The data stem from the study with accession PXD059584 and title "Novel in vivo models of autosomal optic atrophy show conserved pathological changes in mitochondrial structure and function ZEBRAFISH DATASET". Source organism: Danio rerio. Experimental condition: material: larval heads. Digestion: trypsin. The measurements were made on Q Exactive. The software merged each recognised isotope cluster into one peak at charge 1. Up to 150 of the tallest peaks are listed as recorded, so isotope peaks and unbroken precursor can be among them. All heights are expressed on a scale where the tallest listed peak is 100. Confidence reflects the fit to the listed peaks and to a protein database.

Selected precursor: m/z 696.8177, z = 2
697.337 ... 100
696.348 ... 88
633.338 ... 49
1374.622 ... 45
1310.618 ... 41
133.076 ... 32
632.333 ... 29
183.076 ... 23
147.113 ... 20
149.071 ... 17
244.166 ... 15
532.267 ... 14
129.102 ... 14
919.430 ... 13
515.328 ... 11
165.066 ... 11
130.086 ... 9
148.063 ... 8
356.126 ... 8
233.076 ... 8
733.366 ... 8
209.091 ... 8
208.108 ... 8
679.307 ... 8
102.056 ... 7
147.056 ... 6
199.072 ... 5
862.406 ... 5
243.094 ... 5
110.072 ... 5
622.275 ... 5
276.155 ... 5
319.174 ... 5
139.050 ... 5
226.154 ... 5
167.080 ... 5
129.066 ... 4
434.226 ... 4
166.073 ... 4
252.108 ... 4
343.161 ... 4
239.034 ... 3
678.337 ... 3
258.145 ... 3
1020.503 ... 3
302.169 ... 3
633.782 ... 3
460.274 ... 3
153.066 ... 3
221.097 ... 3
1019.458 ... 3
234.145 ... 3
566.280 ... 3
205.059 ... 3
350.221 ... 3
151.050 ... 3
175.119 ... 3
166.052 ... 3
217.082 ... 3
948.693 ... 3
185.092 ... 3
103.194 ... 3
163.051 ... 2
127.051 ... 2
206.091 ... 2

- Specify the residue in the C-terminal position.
  Residue: lysine (K).

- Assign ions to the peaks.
  147.113 y1 +K, 276.155 y2 +E, 434.226 y4 +GT, 632.333 y6 +PT, 733.366 y7 +T, 862.406 y8 +E, 919.430 y9 +G, 1020.503 y10 +T, 129.102 y1-18, 130.086 y1-17, 258.145 y2-18, 208.108 b2-18, 209.091 b2-17, 356.126 b3-17, 102.056 immonium E

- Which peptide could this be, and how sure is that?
  1. QPM(+15.99)TGETPTGTEK (confident)

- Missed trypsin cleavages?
  No, none.

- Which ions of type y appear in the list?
  y1, y2, y4, y6, y7, y8, y9 and y10.

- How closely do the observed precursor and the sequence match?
  The calculated m/z is 696.8192, so the error is -2.2 ppm.

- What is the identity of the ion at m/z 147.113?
  m/z 147.113: y1, the last residue (K), charge 1+.